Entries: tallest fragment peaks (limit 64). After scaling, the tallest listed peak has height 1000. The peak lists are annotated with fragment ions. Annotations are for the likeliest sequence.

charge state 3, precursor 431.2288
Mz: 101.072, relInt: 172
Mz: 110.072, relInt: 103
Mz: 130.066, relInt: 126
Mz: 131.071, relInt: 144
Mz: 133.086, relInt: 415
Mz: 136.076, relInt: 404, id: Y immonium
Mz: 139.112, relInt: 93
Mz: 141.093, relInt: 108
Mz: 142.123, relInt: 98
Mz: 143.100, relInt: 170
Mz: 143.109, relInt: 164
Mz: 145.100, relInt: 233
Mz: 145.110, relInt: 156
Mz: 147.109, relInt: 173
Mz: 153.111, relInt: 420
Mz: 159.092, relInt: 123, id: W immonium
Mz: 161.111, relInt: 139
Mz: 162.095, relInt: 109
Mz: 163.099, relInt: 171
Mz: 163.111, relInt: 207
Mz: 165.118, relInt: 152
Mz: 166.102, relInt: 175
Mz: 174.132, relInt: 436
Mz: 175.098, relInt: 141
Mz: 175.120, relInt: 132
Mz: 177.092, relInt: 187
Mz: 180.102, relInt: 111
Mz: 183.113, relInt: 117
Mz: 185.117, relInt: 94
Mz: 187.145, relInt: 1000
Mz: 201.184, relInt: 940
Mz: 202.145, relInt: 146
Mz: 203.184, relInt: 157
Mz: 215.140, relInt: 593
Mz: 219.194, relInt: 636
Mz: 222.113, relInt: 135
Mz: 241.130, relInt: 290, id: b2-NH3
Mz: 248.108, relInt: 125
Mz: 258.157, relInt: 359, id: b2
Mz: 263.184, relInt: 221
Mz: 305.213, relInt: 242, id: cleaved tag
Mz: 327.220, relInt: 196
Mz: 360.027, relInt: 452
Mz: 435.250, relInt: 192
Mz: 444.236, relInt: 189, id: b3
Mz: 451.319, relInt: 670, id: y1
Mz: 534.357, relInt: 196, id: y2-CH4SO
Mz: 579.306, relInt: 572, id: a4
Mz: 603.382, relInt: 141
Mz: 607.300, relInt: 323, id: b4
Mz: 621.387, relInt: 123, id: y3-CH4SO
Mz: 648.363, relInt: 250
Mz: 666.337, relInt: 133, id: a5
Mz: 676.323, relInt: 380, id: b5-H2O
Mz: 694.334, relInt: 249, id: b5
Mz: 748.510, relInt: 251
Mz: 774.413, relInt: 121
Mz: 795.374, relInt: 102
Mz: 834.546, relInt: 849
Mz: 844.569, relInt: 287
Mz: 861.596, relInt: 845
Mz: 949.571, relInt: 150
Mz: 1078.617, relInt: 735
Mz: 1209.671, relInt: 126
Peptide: TRWYSM[Oxidation]K[iTRAQ8plex] (high, 99%)
Calculated monoisotopic mass: 1290.6697 Da
Error: -4.0 ppm
Cleavages seen: 5 of 6
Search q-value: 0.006
Taxon: Homo sapiens

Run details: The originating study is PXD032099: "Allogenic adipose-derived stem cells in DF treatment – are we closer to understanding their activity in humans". Taxonomy: Homo sapiens. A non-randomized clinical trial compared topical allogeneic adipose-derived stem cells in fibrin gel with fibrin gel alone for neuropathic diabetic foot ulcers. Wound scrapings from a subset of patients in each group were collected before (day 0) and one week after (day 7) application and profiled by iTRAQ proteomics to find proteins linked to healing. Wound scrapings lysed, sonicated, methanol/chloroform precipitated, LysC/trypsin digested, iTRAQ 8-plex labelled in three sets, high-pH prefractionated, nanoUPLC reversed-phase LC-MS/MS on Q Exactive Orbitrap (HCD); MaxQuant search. Conditions of this sample: material: wound scraping; clinical group: neuropathic diabetic foot ulcer. The sample was digested using trypsin. Acquisition instrument: Q Exactive. Fragment m/z values are singly charged equivalents where a charge could be assigned, and as recorded otherwise.